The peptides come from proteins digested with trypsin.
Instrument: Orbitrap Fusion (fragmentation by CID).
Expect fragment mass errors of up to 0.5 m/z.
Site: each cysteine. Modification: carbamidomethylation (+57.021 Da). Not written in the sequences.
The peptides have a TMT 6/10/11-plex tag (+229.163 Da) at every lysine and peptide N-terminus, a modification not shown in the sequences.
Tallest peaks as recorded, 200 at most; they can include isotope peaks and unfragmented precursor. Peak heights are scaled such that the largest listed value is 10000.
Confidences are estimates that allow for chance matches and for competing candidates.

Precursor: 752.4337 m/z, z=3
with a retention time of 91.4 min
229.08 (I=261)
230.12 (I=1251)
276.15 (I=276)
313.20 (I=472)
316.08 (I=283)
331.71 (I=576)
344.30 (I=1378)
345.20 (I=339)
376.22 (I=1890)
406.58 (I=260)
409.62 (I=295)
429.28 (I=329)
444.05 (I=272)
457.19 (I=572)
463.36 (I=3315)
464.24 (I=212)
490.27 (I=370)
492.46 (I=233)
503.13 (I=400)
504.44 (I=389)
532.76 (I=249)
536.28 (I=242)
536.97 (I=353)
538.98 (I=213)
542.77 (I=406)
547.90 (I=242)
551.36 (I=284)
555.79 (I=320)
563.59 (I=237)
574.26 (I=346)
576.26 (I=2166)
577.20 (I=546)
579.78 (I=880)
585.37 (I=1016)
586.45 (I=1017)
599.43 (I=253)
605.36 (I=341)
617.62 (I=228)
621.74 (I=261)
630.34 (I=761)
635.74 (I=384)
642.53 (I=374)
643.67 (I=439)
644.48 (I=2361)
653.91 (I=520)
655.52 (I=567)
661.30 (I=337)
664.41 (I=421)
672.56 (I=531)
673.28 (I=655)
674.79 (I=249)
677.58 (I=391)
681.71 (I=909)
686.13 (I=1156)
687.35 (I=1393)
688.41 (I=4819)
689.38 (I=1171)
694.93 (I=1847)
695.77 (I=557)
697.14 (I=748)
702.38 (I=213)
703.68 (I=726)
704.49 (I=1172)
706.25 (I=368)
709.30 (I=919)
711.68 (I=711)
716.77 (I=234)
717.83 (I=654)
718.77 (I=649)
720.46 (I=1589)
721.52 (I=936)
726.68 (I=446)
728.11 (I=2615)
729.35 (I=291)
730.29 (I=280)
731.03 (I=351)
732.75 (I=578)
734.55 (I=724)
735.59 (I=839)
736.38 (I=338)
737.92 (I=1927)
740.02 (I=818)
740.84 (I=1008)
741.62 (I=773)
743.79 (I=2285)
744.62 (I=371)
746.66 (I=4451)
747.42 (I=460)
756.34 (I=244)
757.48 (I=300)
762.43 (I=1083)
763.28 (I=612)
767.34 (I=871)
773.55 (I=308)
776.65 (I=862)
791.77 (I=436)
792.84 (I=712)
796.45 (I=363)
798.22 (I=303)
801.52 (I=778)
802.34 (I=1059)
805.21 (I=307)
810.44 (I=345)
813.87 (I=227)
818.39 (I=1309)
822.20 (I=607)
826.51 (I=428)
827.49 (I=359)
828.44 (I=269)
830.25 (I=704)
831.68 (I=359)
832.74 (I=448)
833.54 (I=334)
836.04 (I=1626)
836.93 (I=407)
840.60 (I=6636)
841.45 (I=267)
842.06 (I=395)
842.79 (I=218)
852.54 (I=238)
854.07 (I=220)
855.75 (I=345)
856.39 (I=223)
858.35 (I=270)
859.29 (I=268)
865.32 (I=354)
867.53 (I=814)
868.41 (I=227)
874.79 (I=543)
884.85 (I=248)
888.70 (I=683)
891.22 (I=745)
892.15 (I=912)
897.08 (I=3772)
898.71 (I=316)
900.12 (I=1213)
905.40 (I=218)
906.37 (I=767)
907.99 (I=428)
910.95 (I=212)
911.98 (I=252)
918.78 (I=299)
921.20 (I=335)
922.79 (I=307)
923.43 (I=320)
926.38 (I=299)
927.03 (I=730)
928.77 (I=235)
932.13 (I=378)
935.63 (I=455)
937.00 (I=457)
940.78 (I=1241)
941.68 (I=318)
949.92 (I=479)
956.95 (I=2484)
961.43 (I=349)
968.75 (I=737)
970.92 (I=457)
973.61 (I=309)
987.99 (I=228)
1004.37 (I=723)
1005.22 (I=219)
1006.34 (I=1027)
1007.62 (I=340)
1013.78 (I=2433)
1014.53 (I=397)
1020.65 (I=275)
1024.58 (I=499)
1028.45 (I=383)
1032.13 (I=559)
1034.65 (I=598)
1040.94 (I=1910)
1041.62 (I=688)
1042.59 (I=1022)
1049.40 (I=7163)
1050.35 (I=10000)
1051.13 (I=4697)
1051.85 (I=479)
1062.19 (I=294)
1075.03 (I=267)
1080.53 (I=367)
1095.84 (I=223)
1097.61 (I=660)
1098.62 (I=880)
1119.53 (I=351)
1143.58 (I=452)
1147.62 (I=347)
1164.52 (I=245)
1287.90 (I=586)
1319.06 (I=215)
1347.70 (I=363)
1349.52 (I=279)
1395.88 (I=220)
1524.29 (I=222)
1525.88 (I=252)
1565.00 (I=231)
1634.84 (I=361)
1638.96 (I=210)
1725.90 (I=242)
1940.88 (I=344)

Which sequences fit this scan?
{"NLQSEKETYQLSK": "99%"}

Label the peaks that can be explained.
b10++ at 840.60, parent-H2O+++ at 746.66, b11++ at 897.08, y2+ at 463.36, y8++ at 728.11, y12++ at 956.95, b7++ at 644.48, y3+ at 576.26, y1+ at 376.22, b8++ at 694.93, y10++ at 836.04, y4-NH3+ at 687.35, b1+ at 344.30, b12++ at 940.78, y11++ at 900.12, y4+ at 704.49, b8-H2O++ at 686.13, b3+ at 585.37, b6++ at 579.78, b9-H2O++ at 767.34, b9++ at 776.65, y5+ at 867.53, b5+ at 801.52, y7+ at 1097.61, y3+ 13C at 577.20, y5+ 13C at 868.41, y2+ 13C at 464.24

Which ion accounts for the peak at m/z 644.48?
At m/z 644.48: b7++, corresponding to the first 7 residues (NLQSEKE), charge 2+.

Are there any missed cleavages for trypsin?
1, on the C-terminal side of K6.

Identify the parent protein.
WD repeat and coiled-coil-containing protein (WDCP, Q9H6R7), residues 547 to 559.

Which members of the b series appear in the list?
b1, b3, b5, b6, b7, b8, b9, b10, b11 and b12.